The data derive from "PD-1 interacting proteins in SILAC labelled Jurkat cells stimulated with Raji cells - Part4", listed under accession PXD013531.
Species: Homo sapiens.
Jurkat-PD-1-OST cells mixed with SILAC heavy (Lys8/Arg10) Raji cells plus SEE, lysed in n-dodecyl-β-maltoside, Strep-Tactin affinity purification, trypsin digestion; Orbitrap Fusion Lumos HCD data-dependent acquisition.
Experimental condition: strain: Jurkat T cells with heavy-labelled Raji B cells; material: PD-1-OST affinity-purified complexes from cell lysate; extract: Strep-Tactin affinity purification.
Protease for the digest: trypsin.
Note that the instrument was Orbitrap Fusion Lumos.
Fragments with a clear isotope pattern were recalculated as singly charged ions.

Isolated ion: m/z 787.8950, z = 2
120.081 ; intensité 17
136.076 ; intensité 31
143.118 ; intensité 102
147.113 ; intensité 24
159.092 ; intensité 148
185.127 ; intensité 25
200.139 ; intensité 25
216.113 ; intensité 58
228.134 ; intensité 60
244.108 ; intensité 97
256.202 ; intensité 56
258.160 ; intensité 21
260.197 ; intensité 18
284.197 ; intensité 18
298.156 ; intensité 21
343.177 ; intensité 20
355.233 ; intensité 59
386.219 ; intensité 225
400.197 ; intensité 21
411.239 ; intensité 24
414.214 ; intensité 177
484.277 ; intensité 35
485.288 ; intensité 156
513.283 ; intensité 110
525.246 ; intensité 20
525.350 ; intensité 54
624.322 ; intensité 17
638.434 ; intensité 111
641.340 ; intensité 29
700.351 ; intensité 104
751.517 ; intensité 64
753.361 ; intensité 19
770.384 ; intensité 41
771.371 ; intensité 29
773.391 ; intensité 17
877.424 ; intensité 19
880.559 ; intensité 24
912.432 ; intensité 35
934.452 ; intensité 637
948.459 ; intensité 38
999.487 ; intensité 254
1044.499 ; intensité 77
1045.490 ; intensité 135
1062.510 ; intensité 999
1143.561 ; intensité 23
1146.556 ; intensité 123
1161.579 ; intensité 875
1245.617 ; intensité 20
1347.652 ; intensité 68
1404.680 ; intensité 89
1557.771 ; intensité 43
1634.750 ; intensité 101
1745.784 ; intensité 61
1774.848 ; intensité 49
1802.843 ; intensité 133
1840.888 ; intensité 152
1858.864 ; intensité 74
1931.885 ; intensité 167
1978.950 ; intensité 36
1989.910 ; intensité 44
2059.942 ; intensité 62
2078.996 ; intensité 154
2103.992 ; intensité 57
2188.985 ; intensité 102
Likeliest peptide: GLGWVQFSSEEGLR(+10.01), very strong
Modifications: a heavy SILAC label on R14; Calculated monoisotopic mass: 1573.7764 Da; Precursor error: -0.6 ppm; Cleavages seen: 9 of 13; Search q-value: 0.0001; Source protein: SRA stem-loop-interacting RNA-binding protein, mitochondrial (SLIRP, Q9GZT3); Position in protein: 61-74; Organism: Homo sapiens; Observed mass: 1573.775 Da; Order not shown by the fragments: G1-L2, F7-S8, S9-E10, G12-L13
Fragment ions:
immonium F: 120.081
a2: 143.118
immonium W: 159.092
y1: 185.127
a3: 200.139
int(GW-CO): 216.113
b3: 228.134
int(GW): 244.108
int(GWV): 343.177
y3: 355.233
a4: 386.219
b4: 414.214
y4: 484.277
a5: 485.288
b5: 513.283
b6: 641.340
y6: 700.351
y8: 934.452
y9-H2O: 1044.499
y9-NH3: 1045.490
y9: 1062.510
y10-H2O: 1143.561
y10: 1161.579
y11: 1347.652
y12: 1404.680